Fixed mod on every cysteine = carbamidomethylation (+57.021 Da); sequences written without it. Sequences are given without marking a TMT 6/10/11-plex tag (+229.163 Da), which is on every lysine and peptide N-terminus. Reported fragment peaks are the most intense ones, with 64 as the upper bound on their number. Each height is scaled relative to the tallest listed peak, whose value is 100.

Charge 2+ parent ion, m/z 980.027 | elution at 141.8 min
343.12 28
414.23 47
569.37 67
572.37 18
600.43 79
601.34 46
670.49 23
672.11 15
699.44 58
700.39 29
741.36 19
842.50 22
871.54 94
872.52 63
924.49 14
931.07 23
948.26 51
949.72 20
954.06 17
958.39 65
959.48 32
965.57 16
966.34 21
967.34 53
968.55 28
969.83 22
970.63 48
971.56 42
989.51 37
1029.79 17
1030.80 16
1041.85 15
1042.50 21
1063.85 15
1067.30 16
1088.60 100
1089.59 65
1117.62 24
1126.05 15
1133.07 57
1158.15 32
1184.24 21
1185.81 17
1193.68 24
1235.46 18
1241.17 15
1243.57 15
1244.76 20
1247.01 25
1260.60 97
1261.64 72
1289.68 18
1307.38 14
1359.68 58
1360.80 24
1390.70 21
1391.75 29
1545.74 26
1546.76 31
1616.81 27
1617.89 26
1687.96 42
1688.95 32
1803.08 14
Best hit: LAWVGDVFTATPAEPR
Confidence: 99%
Mods: only the fixed ones
Molecular formula: C88[13C]4H140N21[15N]O25
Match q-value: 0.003
Protein: Protein PRRC2A (PRRC2A, P48634)
Neutral mass: 1958.039 Da
Order taken from the database: G5-D6, P12-E14, P15-R16
Identified fragments:
mz,ion
414.23,b2
569.37,y5
572.37,a3
600.43,b3
670.49,y6
699.44,b4
700.39,b4 isotope
741.36,y7
842.50,y8
871.54,b6
872.52,b6 isotope
970.63,b7
989.51,y9
1088.60,y10
1089.59,y10 isotope
1117.62,b8
1243.57,y12-NH3
1260.60,y12
1261.64,y12 isotope
1289.68,b10
1359.68,y13
1360.80,y13 isotope
1390.70,b11
1545.74,y14
1616.81,y15
1617.89,y15 isotope
1687.96,b14
1688.95,b14 isotope

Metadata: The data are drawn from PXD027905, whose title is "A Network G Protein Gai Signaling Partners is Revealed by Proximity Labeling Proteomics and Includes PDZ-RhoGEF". The analysed material came from Homo sapiens. Enzyme: trypsin. Acquisition: CID on Orbitrap Fusion. Fragment tolerance: 0.5 m/z.